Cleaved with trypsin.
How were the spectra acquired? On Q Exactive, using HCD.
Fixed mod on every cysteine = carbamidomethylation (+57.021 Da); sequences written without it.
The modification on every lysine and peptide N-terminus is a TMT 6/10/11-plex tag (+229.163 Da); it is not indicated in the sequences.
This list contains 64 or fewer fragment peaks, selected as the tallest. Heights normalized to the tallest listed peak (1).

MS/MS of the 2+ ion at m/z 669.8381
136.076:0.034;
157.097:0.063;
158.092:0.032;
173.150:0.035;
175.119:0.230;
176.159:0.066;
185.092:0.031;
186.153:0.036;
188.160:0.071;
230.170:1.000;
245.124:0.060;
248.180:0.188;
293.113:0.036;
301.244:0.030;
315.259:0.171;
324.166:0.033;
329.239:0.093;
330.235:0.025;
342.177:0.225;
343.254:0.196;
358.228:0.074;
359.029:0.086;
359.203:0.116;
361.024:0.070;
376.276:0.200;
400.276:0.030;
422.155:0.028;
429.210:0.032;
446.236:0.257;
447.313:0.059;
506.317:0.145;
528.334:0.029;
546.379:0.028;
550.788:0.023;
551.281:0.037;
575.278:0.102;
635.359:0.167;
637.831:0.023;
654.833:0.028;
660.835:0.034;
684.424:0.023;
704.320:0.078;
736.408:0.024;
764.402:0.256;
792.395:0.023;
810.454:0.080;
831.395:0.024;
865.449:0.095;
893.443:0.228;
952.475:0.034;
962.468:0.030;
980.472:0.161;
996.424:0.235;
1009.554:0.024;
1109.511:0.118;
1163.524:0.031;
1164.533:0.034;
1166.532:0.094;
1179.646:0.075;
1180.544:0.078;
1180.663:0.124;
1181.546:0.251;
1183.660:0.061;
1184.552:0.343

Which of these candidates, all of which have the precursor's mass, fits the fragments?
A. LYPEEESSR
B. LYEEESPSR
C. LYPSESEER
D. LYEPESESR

B, i.e. LYEEESPSR.

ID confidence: 0.99
Peak labels: intact tag 230.170, y4 446.236, b4 764.402, y8 996.424, y1 175.119, b5 893.443, y3-NH3 342.177, b1 343.254, a1 315.259, b3 635.359, b6 980.472, b2 506.317, y3 359.203, y5 575.278, a5 865.449, y6 704.320, int(SP-CO) 157.097, y2-NH3 245.124, int(YE) 293.113, a6 952.475, precursor-H2O++ 660.835, imm(Y) 136.076, y4-NH3 429.210, y1-NH3 158.092, int(SP) 185.092, b6-H2O 962.468, int(YEE) 422.155, a4 736.408